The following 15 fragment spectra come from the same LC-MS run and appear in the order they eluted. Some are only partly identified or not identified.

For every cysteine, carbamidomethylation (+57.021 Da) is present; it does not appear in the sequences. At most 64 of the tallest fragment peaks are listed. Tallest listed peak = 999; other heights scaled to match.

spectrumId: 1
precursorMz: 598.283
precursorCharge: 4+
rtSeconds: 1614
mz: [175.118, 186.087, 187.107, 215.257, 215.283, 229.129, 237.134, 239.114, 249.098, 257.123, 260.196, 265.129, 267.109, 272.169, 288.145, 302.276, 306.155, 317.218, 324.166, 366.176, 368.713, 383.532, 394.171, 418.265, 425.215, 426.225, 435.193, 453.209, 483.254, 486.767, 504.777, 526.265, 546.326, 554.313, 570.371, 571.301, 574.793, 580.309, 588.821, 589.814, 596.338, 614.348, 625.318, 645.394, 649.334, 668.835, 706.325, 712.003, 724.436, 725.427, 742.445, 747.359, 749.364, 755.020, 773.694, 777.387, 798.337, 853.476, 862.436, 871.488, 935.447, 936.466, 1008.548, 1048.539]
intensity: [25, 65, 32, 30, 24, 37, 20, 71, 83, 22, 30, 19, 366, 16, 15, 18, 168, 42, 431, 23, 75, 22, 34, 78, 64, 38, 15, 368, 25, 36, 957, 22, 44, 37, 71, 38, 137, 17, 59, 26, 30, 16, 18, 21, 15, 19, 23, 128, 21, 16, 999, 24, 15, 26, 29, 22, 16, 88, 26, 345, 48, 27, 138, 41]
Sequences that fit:
- AGGAPGRGEGDESTPAEDGGPPRPR 0.90
Peak assignments: y1 = 175.118 | y2 = 272.169 | y7++ = 368.713 | y8++ = 426.225 | y10++ = 526.265 | y11++ = 574.793 | y11+++ = 383.532 | y12++ = 625.318 | y13++ = 668.835 | y21+++ = 712.003 | y24+++ = 773.694 | b3 = 186.087 | b4 = 257.123 | b4-H2O = 239.114 | a4 = 229.129

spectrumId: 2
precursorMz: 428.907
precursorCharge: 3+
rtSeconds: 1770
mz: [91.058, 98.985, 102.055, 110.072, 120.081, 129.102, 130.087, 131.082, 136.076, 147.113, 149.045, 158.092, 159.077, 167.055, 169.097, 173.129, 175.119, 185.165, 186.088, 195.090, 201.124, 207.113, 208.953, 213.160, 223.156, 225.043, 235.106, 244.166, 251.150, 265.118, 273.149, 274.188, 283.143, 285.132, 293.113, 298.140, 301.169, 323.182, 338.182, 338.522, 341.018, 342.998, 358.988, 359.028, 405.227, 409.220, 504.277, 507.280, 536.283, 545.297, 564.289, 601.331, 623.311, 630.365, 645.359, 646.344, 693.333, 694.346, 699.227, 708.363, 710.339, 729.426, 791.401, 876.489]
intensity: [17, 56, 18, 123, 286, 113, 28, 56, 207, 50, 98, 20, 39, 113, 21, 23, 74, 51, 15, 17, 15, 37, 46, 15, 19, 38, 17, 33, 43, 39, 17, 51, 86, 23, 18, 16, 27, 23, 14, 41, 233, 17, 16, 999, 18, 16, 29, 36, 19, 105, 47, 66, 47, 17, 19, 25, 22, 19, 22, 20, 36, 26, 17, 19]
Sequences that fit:
- ASLHFKPTEVR 0.99
Peak assignments: y1 = 175.119 | y2 = 274.188 | y4 = 504.277 | y5 = 601.331 | y5++ = 301.169 | y6 = 729.426 | y7 = 876.489 | y8++ = 507.280 | y8+++ = 338.522 | y10+++ = 405.227 | b2 = 159.077 | b4 = 409.220 | y1-NH3 = 158.092 | a2 = 131.082 | a3 = 244.166 | internal SLH = 338.182 | imm E = 102.055 | imm H = 110.072 | imm F = 120.081

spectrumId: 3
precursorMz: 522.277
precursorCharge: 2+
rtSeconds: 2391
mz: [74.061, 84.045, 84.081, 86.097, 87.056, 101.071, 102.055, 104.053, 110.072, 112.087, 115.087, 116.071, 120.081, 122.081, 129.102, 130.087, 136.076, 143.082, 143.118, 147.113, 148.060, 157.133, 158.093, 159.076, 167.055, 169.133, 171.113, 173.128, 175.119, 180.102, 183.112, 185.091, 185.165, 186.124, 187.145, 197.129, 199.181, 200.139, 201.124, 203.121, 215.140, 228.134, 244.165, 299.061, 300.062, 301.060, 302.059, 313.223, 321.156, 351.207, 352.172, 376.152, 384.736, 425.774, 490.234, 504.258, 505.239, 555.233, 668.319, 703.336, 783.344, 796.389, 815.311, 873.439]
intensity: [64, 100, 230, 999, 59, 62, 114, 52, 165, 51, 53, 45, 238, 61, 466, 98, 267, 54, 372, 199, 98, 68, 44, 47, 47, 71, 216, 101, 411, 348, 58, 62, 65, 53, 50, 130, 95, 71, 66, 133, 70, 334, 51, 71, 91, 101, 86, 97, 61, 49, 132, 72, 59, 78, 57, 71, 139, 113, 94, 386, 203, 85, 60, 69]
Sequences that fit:
- GIGLPSDTQR 0.90
Peak assignments: y1 = 175.119 | y6 = 703.336 | y6++ = 352.172 | y8 = 873.439 | b2 = 171.113 | b3 = 228.134 | y1-NH3 = 158.093 | a2 = 143.118 | a3 = 200.139 | imm T = 74.061 | imm Q-NH3 = 84.045 | imm L/I = 86.097 | imm Q = 101.071 | imm R-NH3 = 112.087

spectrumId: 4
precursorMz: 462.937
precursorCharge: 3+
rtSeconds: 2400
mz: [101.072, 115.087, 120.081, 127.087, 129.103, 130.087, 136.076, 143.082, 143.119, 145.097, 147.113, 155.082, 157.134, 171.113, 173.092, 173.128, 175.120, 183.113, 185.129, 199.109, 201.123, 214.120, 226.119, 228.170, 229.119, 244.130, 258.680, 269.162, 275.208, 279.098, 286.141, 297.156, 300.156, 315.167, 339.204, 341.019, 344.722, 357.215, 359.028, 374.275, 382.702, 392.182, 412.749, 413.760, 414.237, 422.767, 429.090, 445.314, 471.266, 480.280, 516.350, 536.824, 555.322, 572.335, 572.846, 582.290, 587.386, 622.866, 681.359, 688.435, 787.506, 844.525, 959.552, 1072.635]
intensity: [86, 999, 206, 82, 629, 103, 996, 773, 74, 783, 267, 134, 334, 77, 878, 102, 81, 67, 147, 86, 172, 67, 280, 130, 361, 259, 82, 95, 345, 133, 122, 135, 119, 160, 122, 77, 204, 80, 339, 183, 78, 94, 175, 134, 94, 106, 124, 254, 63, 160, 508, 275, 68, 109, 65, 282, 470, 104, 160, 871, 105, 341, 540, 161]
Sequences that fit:
- AATALDGVTAAAVKK 0.99
Peak assignments: y1 = 147.113 | y2 = 275.208 | y3 = 374.275 | y4 = 445.314 | y5 = 516.350 | y5++ = 258.680 | y6 = 587.386 | y7 = 688.435 | y7++ = 344.722 | y8 = 787.506 | y9 = 844.525 | y9++ = 422.767 | y10 = 959.552 | y10++ = 480.280 | y11 = 1072.635 | y11++ = 536.824 | y13++ = 622.866 | b2 = 143.082 | b3 = 244.130 | b4 = 315.167 | y1-H2O = 129.103 | y1-NH3 = 130.087 | y9-H2O++ = 413.760 | b3-H2O = 226.119 | b4-H2O = 297.156 | b7-H2O = 582.290 | b8-H2O = 681.359 | a2 = 115.087 | internal AV-CO = 143.119 | internal AT-CO = 145.097 | internal AT-H2O = 155.082 | internal AL-CO = 157.134 | internal AV = 171.113 | internal AT = 173.092 | internal VT-CO = 173.128 | internal VT-H2O = 183.113 | internal AL = 185.129 | internal VT = 201.123 | internal AAA = 214.120 | internal VK = 228.170 | internal LD = 229.119 | internal LDG = 286.141 | internal ALD = 300.156 | internal ATAL = 357.215

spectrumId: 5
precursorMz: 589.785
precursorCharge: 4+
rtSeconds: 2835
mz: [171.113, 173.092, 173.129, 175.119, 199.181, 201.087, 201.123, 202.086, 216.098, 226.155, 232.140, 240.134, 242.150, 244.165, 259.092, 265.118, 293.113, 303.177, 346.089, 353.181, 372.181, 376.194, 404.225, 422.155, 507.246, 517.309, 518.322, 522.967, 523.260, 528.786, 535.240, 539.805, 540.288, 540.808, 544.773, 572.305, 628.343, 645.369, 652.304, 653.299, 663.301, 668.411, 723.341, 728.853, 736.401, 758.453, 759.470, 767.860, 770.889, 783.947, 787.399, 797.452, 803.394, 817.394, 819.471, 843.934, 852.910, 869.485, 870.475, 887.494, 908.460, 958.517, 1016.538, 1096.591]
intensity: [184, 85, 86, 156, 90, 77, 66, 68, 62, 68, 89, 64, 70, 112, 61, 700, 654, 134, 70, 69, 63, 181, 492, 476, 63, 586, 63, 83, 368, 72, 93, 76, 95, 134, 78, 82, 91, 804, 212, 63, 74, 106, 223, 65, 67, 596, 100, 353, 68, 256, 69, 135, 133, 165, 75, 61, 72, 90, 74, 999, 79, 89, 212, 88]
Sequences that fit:
- KAGDVTYADVRGDEGVAEFSNR 0.90
Peak assignments: y1 = 175.119 | y3 = 376.194 | y4 = 523.260 | y5 = 652.304 | y6 = 723.341 | b6 = 572.305 | b15++ = 767.860 | b16++ = 817.394 | b17++ = 852.910 | b3-NH3 = 240.134
Likely interfering peptide: YEELQITAGR (2+), giving y2 = 232.140 | b2 = 293.113 | y3 = 303.177 | y4 = 404.225 | b3 = 422.155 | y5 = 517.309 | b4 = 535.240 | y6 = 645.369 | b5 = 663.301 | y7 = 758.453 | y8 = 887.494 | y9 = 1016.538

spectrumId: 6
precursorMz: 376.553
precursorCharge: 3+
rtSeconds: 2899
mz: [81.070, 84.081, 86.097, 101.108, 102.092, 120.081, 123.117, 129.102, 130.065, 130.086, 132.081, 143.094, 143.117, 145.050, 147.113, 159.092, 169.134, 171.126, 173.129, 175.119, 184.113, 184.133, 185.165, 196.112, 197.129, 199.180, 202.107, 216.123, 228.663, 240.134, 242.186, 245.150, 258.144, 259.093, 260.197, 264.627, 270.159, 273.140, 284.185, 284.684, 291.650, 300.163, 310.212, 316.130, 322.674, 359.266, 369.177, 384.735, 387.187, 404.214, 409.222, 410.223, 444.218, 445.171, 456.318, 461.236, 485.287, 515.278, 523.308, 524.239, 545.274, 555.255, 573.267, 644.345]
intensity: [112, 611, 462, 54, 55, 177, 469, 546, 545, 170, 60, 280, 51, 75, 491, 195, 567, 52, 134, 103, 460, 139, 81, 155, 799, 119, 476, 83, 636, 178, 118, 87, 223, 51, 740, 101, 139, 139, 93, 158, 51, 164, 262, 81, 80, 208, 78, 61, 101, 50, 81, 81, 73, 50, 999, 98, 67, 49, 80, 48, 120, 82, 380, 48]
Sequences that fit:
- KEEWVPVLK 0.99
Peak assignments: y1 = 147.113 | y2 = 260.197 | y3 = 359.266 | y4 = 456.318 | y4++ = 228.663 | b2 = 258.144 | b3 = 387.187 | b4 = 573.267 | y1-H2O = 129.102 | y1-NH3 = 130.086 | y2-H2O = 242.186 | b2-H2O = 240.134 | b3-H2O = 369.177 | b4-H2O = 555.255 | a1 = 101.108 | a4 = 545.274 | internal PVL = 310.212 | internal EEW = 445.171 | imm K-NH3 = 84.081 | imm L/I = 86.097 | imm W = 159.092

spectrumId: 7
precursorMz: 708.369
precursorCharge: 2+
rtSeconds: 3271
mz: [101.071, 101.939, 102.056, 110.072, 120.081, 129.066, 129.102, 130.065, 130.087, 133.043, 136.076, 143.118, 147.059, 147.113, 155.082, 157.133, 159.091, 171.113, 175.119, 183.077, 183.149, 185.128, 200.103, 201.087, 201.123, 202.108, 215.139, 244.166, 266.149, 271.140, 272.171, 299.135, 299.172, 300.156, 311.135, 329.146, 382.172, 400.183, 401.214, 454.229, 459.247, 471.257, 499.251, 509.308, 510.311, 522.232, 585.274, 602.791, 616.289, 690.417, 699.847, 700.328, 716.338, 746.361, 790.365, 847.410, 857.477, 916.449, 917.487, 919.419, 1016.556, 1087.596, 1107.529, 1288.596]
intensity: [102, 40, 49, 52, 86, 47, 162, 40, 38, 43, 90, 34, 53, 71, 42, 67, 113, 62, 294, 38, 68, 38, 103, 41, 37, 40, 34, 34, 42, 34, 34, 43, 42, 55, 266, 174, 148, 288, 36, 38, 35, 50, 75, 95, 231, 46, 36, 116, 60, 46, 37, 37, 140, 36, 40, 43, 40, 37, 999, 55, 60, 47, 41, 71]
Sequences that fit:
- EAQAVPGGVMTLSR 0.90
Peak assignments: y1 = 175.119 | y9 = 917.487 | y9++ = 459.247 | y10 = 1016.556 | y11 = 1087.596 | b2 = 201.087 | b3 = 329.146 | b4 = 400.183 | b5 = 499.251 | b2-H2O = 183.077 | b3-H2O = 311.135 | b4-H2O = 382.172 | a1 = 102.056 | a5 = 471.257 | internal AV-CO = 143.118 | internal PG = 155.082 | internal AV = 171.113 | internal AQ = 200.103 | internal LS = 201.123 | internal TL = 215.139 | internal AQA = 271.140 | internal QAV = 299.172 | imm Q = 101.071

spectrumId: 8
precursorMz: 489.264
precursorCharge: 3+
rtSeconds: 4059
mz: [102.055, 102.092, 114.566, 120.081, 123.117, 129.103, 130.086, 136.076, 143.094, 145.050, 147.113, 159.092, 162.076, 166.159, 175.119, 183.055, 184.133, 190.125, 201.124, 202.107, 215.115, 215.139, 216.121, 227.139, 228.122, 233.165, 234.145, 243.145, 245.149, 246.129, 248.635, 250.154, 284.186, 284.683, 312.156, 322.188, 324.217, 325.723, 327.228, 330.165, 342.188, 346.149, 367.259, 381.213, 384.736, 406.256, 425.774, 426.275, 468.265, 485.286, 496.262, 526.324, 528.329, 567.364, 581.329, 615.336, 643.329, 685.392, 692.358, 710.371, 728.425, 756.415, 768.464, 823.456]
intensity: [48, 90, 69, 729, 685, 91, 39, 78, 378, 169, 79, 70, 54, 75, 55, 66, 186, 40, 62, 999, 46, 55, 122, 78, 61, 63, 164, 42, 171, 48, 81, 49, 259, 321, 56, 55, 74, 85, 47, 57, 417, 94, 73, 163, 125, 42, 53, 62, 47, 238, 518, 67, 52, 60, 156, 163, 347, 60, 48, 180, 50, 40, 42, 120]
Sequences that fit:
- RANPGFLESLFSK 0.99
Peak assignments: y1 = 147.113 | y2 = 234.145 | y3 = 381.213 | y5 = 581.329 | y6 = 710.371 | y7 = 823.456 | b3 = 342.188 | b5 = 496.262 | b5++ = 248.635 | b6 = 643.329 | b7 = 756.415 | y1-H2O = 129.103 | y1-NH3 = 130.086 | y6-H2O = 692.358 | a5 = 468.265 | a6 = 615.336 | internal LES-H2O = 312.156 | internal LES = 330.165 | imm E = 102.055 | imm F = 120.081

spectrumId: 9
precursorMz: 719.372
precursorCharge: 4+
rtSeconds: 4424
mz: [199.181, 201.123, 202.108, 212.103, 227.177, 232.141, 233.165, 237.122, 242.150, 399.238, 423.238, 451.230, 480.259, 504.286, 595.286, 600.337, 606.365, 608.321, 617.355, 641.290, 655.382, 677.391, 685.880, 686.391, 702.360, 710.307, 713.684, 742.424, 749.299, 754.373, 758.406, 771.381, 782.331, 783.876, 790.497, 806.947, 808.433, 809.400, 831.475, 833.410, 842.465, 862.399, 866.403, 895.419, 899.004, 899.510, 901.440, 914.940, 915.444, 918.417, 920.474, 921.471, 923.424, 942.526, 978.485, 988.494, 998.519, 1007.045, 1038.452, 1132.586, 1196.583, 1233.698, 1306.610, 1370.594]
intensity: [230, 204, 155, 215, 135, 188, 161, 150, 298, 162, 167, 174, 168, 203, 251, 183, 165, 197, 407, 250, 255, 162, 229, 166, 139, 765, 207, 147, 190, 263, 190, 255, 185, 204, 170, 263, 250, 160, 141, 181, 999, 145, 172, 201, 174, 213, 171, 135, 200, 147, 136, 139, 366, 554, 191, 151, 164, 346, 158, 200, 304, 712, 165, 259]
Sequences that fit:
- NPTTYDGLESIAEIHPSIKSANIFTR 0.90
Peak assignments: y3 = 423.238 | y7 = 808.433 | y11 = 1233.698 | y11++ = 617.355 | y12++ = 685.880 | y13++ = 742.424 | y14++ = 806.947 | y15++ = 842.465 | y16++ = 899.004 | y17++ = 942.526 | y18++ = 1007.045 | b2 = 212.103 | b8 = 862.399 | y18-NH3++ = 998.519 | internal AEIH = 451.230 | y16++ iso1 = 899.510

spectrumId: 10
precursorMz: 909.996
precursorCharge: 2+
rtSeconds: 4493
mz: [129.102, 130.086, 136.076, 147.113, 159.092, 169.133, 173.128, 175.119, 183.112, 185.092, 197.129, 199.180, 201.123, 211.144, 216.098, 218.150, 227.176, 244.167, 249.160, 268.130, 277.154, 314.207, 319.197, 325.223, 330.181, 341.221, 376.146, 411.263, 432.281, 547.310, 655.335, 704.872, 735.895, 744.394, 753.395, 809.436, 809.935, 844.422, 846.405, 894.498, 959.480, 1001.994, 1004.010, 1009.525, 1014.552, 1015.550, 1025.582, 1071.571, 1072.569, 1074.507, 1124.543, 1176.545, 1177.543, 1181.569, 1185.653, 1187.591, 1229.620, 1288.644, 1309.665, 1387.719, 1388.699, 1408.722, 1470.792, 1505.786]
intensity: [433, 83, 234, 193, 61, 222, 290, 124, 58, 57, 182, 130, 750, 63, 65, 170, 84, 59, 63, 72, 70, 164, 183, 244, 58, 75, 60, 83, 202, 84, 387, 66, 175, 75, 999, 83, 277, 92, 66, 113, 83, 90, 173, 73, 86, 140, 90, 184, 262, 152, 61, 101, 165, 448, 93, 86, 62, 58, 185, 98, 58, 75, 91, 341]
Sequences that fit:
- SLLPVKGDDSFLDLTAK 0.99
Peak assignments: y1 = 147.113 | y2 = 218.150 | y3 = 319.197 | y4 = 432.281 | y5 = 547.310 | y8 = 894.498 | y9 = 1009.525 | y10 = 1124.543 | y11 = 1181.569 | y12 = 1309.665 | y12++ = 655.335 | y13 = 1408.722 | y13++ = 704.872 | y14 = 1505.786 | y14++ = 753.395 | y15++ = 809.935 | b2 = 201.123 | b3 = 314.207 | b4 = 411.263 | b13 = 1387.719 | y1-H2O = 129.102 | y1-NH3 = 130.086 | y14-H2O++ = 744.394 | b2-H2O = 183.112 | a2 = 173.128 | internal PV-CO = 169.133 | internal PV = 197.129 | internal LL-CO = 199.180 | internal LP = 211.144 | internal LL = 227.176 | internal PVK = 325.223

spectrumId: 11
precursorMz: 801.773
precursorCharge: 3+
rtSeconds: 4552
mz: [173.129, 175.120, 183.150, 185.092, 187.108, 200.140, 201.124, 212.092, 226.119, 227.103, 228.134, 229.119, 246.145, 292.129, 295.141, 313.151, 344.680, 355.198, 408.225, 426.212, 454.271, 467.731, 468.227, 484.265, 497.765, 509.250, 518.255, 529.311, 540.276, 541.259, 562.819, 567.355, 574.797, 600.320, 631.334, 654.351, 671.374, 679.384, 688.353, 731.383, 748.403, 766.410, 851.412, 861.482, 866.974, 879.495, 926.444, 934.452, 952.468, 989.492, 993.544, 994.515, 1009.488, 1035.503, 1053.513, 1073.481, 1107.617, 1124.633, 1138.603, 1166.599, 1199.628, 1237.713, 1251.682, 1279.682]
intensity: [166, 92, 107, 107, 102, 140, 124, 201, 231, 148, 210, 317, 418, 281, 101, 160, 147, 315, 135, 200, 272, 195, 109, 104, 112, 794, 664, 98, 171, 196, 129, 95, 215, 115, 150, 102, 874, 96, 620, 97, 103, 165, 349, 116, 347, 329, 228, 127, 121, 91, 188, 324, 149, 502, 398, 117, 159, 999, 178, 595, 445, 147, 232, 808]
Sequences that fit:
- RAAANFGYTTLLPEKVPQSINI 0.90
Peak assignments: y2 = 246.145 | y6 = 671.374 | y10 = 1124.633 | y10++ = 562.819 | y11 = 1237.713 | b5 = 484.265 | b6 = 631.334 | b7 = 688.353 | b7++ = 344.680 | b8 = 851.412 | b8++ = 426.212 | b9 = 952.468 | b10 = 1053.513 | b11 = 1166.599 | b12 = 1279.682 | b16++ = 866.974 | y2-H2O = 228.134 | y2-NH3 = 229.119 | y6-NH3 = 654.351 | b9-H2O = 934.452 | b9-H2O++ = 467.731 | b9-NH3++ = 468.227 | b10-H2O = 1035.503 | b10-H2O++ = 518.255 | b11-H2O++ = 574.797 | a11 = 1138.603 | a12 = 1251.682 | internal SI-CO = 173.129 | internal SI = 201.124 | internal PQ = 226.119 | internal PE = 227.103 | internal PQS-H2O = 295.141 | internal PQS = 313.151 | internal PEK = 355.198 | internal PQSIN = 540.276

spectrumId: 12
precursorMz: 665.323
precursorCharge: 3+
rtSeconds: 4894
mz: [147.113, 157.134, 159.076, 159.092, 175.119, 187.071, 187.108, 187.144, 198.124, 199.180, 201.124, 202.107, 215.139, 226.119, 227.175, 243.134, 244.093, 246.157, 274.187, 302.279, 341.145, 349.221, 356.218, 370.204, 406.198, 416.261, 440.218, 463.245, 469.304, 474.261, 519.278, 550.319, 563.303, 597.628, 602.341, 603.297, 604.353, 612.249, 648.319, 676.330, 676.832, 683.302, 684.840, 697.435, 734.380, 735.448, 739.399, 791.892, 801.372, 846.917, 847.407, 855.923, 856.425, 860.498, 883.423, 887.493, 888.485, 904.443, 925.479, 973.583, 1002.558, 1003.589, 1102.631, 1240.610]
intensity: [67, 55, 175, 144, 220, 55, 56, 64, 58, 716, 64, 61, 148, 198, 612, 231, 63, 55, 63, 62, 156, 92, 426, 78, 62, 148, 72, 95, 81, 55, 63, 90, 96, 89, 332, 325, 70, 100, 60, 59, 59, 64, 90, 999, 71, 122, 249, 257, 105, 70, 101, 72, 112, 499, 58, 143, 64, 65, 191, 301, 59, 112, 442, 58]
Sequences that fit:
- DAPQDVQDSIWHWAVAR 0.99
Peak assignments: y1 = 175.119 | y2 = 246.157 | y4 = 416.261 | y5 = 602.341 | y6 = 739.399 | y6++ = 370.204 | y7 = 925.479 | y7++ = 463.245 | y9++ = 563.303 | y10 = 1240.610 | y11++ = 684.840 | y12++ = 734.380 | y13++ = 791.892 | y14++ = 855.923 | y15++ = 904.443 | y15+++ = 603.297 | b2 = 187.071 | y11-NH3++ = 676.330 | y14-H2O++ = 846.917 | y14-NH3++ = 847.407 | a2 = 159.076 | internal PQD = 341.145 | internal PQDVQD = 683.302 | imm W = 159.092 | y11-NH3++ iso1 = 676.832 | y14++ iso1 = 856.425
Likely interfering peptide: LLELYPNVLVR (2+), giving b2 = 227.175 | y2 = 274.187 | b3 = 356.218 | b4 = 469.304 | y6 = 697.435 | y7 = 860.498 | y8 = 973.583 | y9 = 1102.631

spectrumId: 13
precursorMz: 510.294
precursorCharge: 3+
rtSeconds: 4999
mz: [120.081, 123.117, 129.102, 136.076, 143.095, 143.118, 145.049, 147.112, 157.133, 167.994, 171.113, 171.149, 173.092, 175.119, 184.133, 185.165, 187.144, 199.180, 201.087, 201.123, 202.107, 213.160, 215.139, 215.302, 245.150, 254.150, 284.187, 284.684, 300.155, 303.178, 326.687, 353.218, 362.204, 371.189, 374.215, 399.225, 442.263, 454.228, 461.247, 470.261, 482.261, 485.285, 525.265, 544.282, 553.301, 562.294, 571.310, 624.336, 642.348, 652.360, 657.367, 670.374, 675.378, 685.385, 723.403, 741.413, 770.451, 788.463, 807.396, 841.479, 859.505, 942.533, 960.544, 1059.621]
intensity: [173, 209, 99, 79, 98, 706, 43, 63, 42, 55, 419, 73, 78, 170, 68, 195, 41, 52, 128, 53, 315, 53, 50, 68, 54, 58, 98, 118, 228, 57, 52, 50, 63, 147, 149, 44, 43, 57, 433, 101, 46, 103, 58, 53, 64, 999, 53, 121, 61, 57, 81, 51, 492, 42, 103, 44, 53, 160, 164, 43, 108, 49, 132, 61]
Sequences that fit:
- AVEAVVTALLTSAQR 0.99
Peak assignments: y1 = 175.119 | y2 = 303.178 | y3 = 374.215 | y4 = 461.247 | y5 = 562.294 | y6 = 675.378 | y7 = 788.463 | y8 = 859.505 | y9 = 960.544 | y10 = 1059.621 | b2 = 171.113 | b3 = 300.155 | b4 = 371.189 | b5 = 470.261 | b7 = 670.374 | b8 = 741.413 | y5-H2O = 544.282 | y6-H2O = 657.367 | y7-H2O = 770.451 | y9-H2O = 942.533 | b7-H2O = 652.360 | b8-H2O = 723.403 | a2 = 143.118 | a5 = 442.263 | internal TA = 173.092 | internal LT-CO = 187.144 | internal EA = 201.087 | internal VT = 201.123 | internal LT = 215.139 | internal VEAV = 399.225

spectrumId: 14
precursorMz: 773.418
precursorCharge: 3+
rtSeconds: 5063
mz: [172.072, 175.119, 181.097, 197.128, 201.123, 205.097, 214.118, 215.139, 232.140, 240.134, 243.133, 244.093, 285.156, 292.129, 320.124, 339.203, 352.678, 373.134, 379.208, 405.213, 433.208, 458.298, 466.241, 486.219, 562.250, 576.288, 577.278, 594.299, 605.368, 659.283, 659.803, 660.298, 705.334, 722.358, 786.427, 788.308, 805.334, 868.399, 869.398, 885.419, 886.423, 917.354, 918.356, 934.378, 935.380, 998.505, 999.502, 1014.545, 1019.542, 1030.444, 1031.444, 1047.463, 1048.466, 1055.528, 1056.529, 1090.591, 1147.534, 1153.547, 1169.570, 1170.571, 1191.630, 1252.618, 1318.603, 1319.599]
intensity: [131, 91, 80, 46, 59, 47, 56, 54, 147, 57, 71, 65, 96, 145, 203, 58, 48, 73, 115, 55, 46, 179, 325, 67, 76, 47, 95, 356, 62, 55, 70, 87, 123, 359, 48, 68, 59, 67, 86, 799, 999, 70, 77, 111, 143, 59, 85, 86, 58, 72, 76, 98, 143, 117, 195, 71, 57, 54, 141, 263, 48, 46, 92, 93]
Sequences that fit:
- GRQFPVTVELTADDLAFPLTK 0.90
Peak assignments: y4 = 458.298 | y5 = 605.368 | y9 = 1019.542 | y10 = 1090.591 | y11 = 1191.630 | b7 = 786.427 | b9 = 1014.545

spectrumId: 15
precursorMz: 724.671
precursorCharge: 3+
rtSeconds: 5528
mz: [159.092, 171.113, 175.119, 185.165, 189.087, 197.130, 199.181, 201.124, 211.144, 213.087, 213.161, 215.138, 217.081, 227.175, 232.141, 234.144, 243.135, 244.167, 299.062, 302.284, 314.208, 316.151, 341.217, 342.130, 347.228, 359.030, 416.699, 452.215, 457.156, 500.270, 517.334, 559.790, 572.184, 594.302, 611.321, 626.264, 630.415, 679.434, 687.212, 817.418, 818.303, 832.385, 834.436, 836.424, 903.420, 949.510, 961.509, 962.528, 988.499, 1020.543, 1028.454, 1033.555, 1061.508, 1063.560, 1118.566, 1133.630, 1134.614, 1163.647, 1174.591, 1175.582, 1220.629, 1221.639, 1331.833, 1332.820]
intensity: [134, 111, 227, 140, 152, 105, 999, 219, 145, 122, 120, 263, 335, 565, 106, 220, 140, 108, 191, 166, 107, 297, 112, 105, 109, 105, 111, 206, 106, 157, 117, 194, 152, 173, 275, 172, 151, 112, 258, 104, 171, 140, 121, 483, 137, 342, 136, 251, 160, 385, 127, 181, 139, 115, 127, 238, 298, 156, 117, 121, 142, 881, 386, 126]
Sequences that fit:
- FQQEIDAAAAVPLPDEDDDL 0.60
Peak assignments: y7 = 818.303 | y9 = 1028.454 | b7 = 832.385 | b8 = 903.420

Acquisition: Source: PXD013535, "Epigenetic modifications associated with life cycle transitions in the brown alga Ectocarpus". The sample analysed here came from Ectocarpus siliculosus. Experimental condition: strain: Ec32; material: histones from isolated nuclei; extract: acid-extracted histones, SDS-PAGE gel band, protease digest. Protease for the digest: trypsin. Run on Q Exactive HF-X, fragmented with HCD.